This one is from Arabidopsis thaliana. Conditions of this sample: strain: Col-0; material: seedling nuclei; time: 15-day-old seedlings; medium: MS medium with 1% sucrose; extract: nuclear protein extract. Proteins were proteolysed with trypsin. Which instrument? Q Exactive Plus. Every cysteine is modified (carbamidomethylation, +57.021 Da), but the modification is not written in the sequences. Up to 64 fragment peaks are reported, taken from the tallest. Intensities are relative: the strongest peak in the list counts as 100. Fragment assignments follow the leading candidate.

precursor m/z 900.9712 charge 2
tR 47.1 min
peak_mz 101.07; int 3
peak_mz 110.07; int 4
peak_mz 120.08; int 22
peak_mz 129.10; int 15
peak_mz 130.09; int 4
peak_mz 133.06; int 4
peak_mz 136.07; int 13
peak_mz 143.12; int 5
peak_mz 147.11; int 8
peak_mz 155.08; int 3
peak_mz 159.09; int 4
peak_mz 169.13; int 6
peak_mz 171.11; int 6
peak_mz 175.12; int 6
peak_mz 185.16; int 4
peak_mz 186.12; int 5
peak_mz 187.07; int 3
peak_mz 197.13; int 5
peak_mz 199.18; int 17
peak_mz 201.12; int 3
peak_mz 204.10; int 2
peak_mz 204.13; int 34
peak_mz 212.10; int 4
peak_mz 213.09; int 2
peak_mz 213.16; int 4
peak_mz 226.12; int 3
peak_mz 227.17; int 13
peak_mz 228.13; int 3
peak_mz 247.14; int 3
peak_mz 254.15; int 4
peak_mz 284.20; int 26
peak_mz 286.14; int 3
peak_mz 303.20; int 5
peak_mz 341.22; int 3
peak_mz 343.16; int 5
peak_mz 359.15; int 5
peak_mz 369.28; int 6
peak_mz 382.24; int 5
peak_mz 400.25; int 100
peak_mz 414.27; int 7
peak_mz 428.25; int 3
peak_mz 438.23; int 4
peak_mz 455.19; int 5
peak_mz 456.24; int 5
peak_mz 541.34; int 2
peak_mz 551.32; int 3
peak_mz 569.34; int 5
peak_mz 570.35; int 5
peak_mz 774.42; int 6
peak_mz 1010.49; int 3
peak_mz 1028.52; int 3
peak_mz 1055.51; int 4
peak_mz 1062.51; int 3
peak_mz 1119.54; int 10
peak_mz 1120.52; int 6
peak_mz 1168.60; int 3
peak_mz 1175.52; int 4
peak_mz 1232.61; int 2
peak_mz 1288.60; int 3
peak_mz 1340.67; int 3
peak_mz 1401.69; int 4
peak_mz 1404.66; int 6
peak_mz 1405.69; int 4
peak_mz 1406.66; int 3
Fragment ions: 147.11: y(1), 204.13: y(2), 303.20: y(3), 400.25: y(4), 570.35: y(6), 774.42: y(8), 1062.51: y(10), 1119.54: y(11), 1232.61: y(12), 1404.66: y(14), 227.17: b(2), 284.20: b(3), 569.34: b(6), 1288.60: b(13), 1401.69: b(14), 129.10: y(1)-H2O, 130.09: y(1)-NH3, 186.12: y(2)-H2O, 382.24: y(4)-H2O, 551.32: b(6)-H2O, 1010.49: b(10)-NH3, 199.18: a(2), 541.34: a(6), 143.12: internal LG-CO, 169.13: internal PV-CO, 171.11: internal LG, 197.13: internal PV, 228.13: internal GLG, 254.15: internal PVG, 286.14: internal LGD, 341.22: internal LGLG, 343.16: internal GLGD, 101.07: immonium Q
Candidate: ILGLGDLGCQGM(ox)GIPVGK
Match probability: 0.99
Calculated monoisotopic mass: 1799.9274 Da
Precursor mass error: +0.3 ppm
Bonds covered: 13 of 17
Neutral mass: 1799.928 Da